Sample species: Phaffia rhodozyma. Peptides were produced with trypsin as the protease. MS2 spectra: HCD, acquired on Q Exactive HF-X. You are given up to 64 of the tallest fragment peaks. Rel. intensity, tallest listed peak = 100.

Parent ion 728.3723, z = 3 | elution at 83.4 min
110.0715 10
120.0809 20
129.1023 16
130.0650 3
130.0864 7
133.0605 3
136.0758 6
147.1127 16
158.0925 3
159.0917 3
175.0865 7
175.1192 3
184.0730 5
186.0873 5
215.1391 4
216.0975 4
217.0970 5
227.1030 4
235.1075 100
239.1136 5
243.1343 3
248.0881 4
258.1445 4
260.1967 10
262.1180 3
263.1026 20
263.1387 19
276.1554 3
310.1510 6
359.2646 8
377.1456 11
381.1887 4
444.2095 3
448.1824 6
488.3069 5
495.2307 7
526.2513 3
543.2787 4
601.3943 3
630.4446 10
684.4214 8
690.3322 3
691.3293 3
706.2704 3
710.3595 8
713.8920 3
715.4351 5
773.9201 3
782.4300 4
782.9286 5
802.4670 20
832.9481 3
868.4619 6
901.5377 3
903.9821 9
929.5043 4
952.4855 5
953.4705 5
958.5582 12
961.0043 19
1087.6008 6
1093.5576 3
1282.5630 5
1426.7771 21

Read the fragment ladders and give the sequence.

Charge 3+ and m/z 728.3723 put the neutral mass of the precursor at 2182.095 Da.

The y series is read from the C-terminus and starts from water plus a proton (19.018):
y1 147.1127: +128.0949 = K
y2 260.1967: +113.0840 = L/I
y3 359.2646: +99.0679 = V
y4 488.3069: +129.0423 = E
y5 601.3943: +113.0874 = L/I
y6 715.4351: +114.0408 = N
y7 802.4670: +87.0319 = S
y8 901.5377: +99.0707 = V
y9 958.5582: +57.0205 = G
y10 1087.6008: +129.0426 = E
y 1426.7771: +339.1763 = an unread stretch
Delta (MH+ - last y): 756.33 = an unread stretch

b fragments, read from the N-terminus, starting with one proton (1.007):
b2 263.1026: +262.0953 = a gap that may be D + F, or M + M (this step gives no order)
b3 377.1456: +114.0430 = N
b4 448.1824: +71.0368 = A
b 1282.5630: +834.3806 = an unread stretch

Between the cleavages of b 448.1824 and y 1426.7771, by the precursor mass: 309.15 = an unread stretch

Result: <262.0953>NA<309.15><339.1763>EGVSNLEVLK, incomplete where a mass is shown. Each L may be isoleucine.

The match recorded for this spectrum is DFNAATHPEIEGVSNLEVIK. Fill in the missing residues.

Gap 262.0953 -> DF (262.095)
Gap 309.15 -> ATH (309.144)
Gap 339.1763 -> PEI (339.179)
The whole peptide comes to 2182.091 Da, against 2182.095 measured.

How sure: 99%
Fragment ions:
ion	m/z
y1	147.1127
y2	260.1967
y3	359.2646
y4	488.3069
y5	601.3943
y6	715.4351
y7	802.4670
y8	901.5377
y9	958.5582
y10	1087.6008
y13	1426.7771
y13^2	713.8920
y14^2	782.4300
y15^2	832.9481
y16^2	868.4619
y17^2	903.9821
y18^2	961.0043
b2	263.1026
b3	377.1456
b4	448.1824
b12	1282.5630
b13^2	691.3293
y1-18	129.1023
y1-17	130.0864
y18-17^2	952.4855
a2	235.1075
int. NA-28	158.0925
int. NA	186.0873
int. EI-28	215.1391
int. PE	227.1030
int. TH	239.1136
int. EI	243.1343
int. FN	262.1180
int. ATH	310.1510
int. AATH	381.1887
int. SNLE	444.2095
int. PEIEG	526.2513
H immonium	110.0715
F immonium	120.0809
y14^2 M+1	782.9286